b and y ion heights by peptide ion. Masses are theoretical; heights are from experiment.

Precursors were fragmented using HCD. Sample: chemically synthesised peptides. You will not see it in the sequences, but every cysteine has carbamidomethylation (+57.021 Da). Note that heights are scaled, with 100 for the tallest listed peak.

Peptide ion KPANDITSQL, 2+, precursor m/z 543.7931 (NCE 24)
132.1019 27 y1
226.1550 4 b2
260.1605 24 y2
297.1921 3 b3
320.1767 4 b6^2
347.1925 17 y3
370.7005 27 b7^2
411.2350 3 b4
414.2165 10 b8^2
448.2402 9 y4
478.2458 35 b9^2
526.2620 18 b5
561.3243 1 y5
639.3461 58 b6
740.3937 100 b7
827.4258 64 b8
955.4843 65 b9
958.4840 1 y9

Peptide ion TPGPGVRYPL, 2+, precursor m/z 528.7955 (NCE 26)
199.1077 19 b2
229.1547 11 y2
256.1292 9 b3
392.2180 3 y3
401.2345 28 y7^2
414.7218 2 b8^2
429.7452 44 y8^2
463.2481 7 b9^2
478.2716 100 y9^2
509.2718 1 b6
548.3191 8 y4
647.3875 4 y5
665.3729 2 b7
704.4090 15 y6
801.4617 24 y7
828.4363 5 b8
858.4832 56 y8
955.5359 3 y9

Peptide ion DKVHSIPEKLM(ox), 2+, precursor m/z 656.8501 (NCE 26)
166.0532 20 y1
244.1292 15 b2
279.1373 23 y2
343.1976 21 b3
407.2323 10 y3
480.2565 37 b4
485.7549 40 y8^2
517.7851 12 b9^2
535.2892 26 y9^2
567.2885 13 b5
574.3271 40 b10^2
599.3367 25 y10^2
633.3276 100 y5
680.3726 59 b6
746.4117 16 y6
833.4437 40 y7
906.4680 7 b8
970.5026 30 y8
1034.5629 9 b9
1069.5710 5 y9
1147.6470 5 b10

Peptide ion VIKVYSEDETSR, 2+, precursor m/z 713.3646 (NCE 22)
175.1190 1 y1
213.1598 7 b2
341.2547 13 b3
363.1987 3 y3
440.3231 36 b4
492.2412 6 y4
603.3865 11 b5
607.2884 100 y10^2
663.8304 10 y11^2
690.4185 2 b6
736.3108 7 y6
823.3428 25 y7
934.4880 2 b8
986.4061 69 y8
1085.4746 47 y9
1213.5696 14 y10

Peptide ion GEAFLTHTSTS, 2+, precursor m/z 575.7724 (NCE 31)
106.0499 12 y1
187.0713 100 b2
207.0975 18 y2
258.1085 59 b3
373.6876 2 y7^2
395.1772 2 y4
405.1768 9 b4
447.2218 3 y8^2
482.7404 3 y9^2
518.2609 4 b5
532.2361 22 y5
633.2839 34 y6
746.3679 43 y7
756.3675 3 b7
857.4152 7 b8
893.4363 34 y8
944.4472 6 b9
964.4734 29 y9
1045.4949 2 b10

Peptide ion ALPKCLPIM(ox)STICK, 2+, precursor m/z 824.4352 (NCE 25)
147.1128 1 y1
185.1284 2 b2
307.1435 6 y2
420.2275 2 y3
570.3068 4 b5
608.3073 2 y5
683.3909 6 b6
683.8482 3 y11^2
732.3746 100 y12^2
755.3427 1 y6
788.9166 2 y13^2
965.4794 15 y8
1078.5635 5 y9
1238.5941 10 y10
1341.7269 2 b12
1366.6891 2 y11
1463.7419 3 y12

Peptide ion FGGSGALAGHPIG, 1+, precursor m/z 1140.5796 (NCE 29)
286.1761 12 y3
423.2350 12 y4
477.2092 3 b6
480.2565 13 y5
551.2936 9 y6
590.2933 3 b7
661.3304 3 b8
664.3777 5 y7
718.3519 5 b9
792.4363 3 y9
855.4108 100 b10
952.4636 6 b11
993.5112 3 y12
1065.5476 15 b12

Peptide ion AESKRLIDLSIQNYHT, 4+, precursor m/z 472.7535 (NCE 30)
120.0655 12 y1
129.0659 5 y2^2
201.0870 39 b2
257.1244 74 y2
267.6190 3 y4^2
288.1190 4 b3
305.1749 2 b8^3
331.6483 6 y5^2
343.2032 3 b6^2
371.8803 11 b10^3
388.1903 1 y6^2
399.7452 10 b7^2
420.1878 25 y3
457.2587 61 b8^2
513.8007 45 b9^2
534.2307 74 y4
557.3168 100 b10^2
572.3151 3 b5
613.8588 13 b11^2
662.2892 41 y5
677.8881 2 b12^2
685.3992 7 b6
775.3734 5 y6
798.4832 11 b7
1026.5942 7 b9
1113.6262 12 b10

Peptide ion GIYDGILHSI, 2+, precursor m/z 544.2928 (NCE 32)
110.0706 28 H immonium
132.1019 6 y1
171.1128 43 b2
219.1339 10 y2
334.1761 5 b3
356.1928 100 y3
449.2031 12 b4
459.2400 4 y8^2
469.2769 41 y4
506.2245 1 b5
582.3610 7 y5
619.3086 2 b6
639.3824 76 y6
754.4094 74 y7
917.4727 82 y8

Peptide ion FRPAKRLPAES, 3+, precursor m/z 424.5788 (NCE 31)
106.0499 48 y1
235.0925 2 y2
304.1768 14 b2
378.7350 17 b6^2
435.2770 9 b7^2
472.2667 2 b4
483.8034 7 b8^2
519.3220 87 b9^2
562.8304 1 y10^2
583.8433 100 b10^2

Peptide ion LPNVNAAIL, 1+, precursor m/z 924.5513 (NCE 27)
424.2554 31 b4
538.2984 25 b5
609.3355 50 b6
680.3726 100 b7
793.4567 81 b8
811.4672 13 y8

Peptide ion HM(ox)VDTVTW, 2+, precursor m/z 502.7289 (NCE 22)
205.0972 100 y1
285.1016 3 b2
306.1448 100 y2
350.1602 3 b6^2
384.1700 3 b3
400.6840 18 b7^2
499.1969 3 b4
600.2446 13 b5
699.3130 84 b6
800.3607 99 b7

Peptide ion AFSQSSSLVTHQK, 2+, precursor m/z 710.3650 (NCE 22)
147.1128 6 y1
219.1128 15 b2
275.1714 12 y2
306.1448 6 b3
412.2303 12 y3
434.2034 6 b4
513.2780 27 y4
521.2354 9 b5
557.7962 15 y10^2
601.3122 100 y11^2
612.3464 15 y5
674.8464 12 y12^2
725.4304 9 y6
808.3835 3 b8
812.4625 15 y7
899.4945 18 y8
907.4520 9 b9
986.5266 33 y9
1114.5851 6 y10
1145.5586 9 b11
1201.6172 12 y11
1273.6172 6 b12